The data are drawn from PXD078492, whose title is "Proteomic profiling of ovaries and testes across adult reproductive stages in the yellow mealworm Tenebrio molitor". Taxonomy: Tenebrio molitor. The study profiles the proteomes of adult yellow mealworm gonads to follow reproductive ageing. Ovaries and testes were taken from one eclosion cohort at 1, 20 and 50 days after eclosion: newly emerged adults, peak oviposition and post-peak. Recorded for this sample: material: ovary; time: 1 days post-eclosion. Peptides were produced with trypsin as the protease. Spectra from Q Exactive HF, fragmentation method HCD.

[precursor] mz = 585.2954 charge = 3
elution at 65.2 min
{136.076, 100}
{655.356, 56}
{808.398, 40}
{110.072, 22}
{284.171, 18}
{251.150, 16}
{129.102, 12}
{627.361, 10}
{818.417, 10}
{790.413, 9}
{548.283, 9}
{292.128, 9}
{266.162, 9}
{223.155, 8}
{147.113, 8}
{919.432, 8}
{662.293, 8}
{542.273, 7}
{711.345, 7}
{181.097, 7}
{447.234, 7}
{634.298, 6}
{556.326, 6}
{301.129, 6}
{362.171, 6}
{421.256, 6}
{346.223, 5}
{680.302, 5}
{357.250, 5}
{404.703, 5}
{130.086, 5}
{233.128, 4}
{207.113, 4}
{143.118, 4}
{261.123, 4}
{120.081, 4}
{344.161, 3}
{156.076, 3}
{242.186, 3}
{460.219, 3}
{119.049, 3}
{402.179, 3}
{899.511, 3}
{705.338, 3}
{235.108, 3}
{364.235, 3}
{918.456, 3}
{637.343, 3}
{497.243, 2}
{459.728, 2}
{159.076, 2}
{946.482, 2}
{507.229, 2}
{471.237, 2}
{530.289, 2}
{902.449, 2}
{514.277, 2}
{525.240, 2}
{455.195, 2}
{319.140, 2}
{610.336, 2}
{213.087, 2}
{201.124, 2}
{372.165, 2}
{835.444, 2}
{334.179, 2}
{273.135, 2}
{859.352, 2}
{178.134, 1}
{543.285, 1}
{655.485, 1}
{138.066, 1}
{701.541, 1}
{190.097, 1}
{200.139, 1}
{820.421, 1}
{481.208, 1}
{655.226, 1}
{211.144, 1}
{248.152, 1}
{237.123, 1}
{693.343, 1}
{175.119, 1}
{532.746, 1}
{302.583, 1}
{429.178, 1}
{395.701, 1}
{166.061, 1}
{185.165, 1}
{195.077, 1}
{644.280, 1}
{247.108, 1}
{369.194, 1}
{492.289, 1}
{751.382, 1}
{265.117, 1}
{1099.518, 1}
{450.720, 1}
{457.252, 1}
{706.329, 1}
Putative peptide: HLLGYAYQPYTYHK
Assignment confidence: near certain, 99%
Competing matches: none close
Modifications: none | Chemical formula: C85H116N20O21 | Mass error: +1.1 ppm | Explained intensity: 76% | Backbone bonds with an ion: 11 of 13 | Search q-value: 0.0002 | Precursor neutral mass: 1752.864 Da
Assigned peaks: {"immonium H": 110.072, "y1-H2O+": 129.102, "y1-NH3+": 130.086, "immonium Y": 136.076, "y1+": 147.113, "internal YA-CO": 207.113, "a2+": 223.155, "internal PY-CO": 233.128, "internal YA": 235.108, "internal YT-CO": 237.123, "internal YT-H2O": 247.108, "b2+": 251.150, "internal PY": 261.123, "internal YT": 265.117, "y2-H2O+": 266.162, "internal YH-CO": 273.135, "y2+": 284.171, "internal YQ": 292.128, "internal YH": 301.129, "internal LGY": 334.179, "internal PYT-H2O": 344.161, "b3-H2O+": 346.223, "internal PYT": 362.171, "b3+": 364.235, "y6-H2O++": 395.701, "internal TYH": 402.179, "y6++": 404.703, "b4+": 421.256, "y3+": 447.234, "internal GYAY": 455.195, "y7-H2O++": 459.728, "y7-NH3++": 460.219, "y4+": 548.283, "a6+": 627.361, "b6-H2O+": 637.343, "b6+": 655.356, "internal PYTYH": 662.293, "y5+": 711.345, "y6+": 808.398, "b7+": 818.417, "y7-NH3+": 919.432, "b8+": 946.482, "y8+": 1099.518}